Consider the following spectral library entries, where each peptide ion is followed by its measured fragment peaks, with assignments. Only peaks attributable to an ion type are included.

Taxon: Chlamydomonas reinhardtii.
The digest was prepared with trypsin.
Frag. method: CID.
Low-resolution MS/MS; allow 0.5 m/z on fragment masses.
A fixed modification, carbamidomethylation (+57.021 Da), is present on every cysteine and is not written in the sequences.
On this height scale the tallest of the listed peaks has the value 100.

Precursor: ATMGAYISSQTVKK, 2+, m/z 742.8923
mz: 577.23, int: 26 (b6-H2O)
mz: 595.19, int: 12 (b6)
mz: 656.96, int: 87 (y12^2)
mz: 680.36, int: 14 (a7)
mz: 690.34, int: 43 (y6)
mz: 707.42, int: 57 (y13^2)
mz: 733.58, int: 100 (p-H2O^2)
mz: 777.39, int: 75 (y7)
mz: 778.34, int: 22 (y7 13C)
mz: 890.49, int: 66 (y8)
mz: 891.46, int: 21 (y8 13C)
mz: 1053.62, int: 66 (y9)
mz: 1054.55, int: 29 (y9 13C)
mz: 1124.66, int: 12 (y10)
mz: 1181.72, int: 25 (y11)
mz: 1182.70, int: 12 (y11 13C)
Confidence: very high